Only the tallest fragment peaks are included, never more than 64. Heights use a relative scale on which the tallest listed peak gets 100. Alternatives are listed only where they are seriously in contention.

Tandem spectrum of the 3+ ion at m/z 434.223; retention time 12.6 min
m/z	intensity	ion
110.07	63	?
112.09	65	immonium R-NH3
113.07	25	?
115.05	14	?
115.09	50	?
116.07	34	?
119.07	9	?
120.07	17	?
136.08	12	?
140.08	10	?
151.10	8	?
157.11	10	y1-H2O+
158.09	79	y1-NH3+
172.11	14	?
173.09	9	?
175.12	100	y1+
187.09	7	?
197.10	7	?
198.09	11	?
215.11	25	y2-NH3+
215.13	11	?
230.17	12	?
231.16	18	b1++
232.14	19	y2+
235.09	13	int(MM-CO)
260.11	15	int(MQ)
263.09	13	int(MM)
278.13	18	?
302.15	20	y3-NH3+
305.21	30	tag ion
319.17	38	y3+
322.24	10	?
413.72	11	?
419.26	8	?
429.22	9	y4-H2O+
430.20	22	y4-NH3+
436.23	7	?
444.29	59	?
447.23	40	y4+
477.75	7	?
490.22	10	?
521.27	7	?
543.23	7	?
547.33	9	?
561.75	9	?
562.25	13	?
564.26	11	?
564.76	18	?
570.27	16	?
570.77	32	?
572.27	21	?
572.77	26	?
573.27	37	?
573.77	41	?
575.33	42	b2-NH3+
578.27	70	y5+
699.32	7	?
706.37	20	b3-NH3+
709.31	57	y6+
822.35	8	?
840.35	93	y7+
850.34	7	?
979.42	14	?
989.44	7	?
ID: (+304.21)-RMMMQSGR
P(correct): 0.99
Modified residues: a TMTpro tag on the N-terminus
Chemical formula: C45[13C]7H94N16[15N]2O14S3
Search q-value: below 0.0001
Order not shown by the fragments: none

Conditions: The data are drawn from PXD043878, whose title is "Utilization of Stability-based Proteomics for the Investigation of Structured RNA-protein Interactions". The sample is from Homo sapiens. The peptides result from digestion with trypsin. The measurements used Orbitrap Exploris 480 as the mass spectrometer and HCD for fragmentation.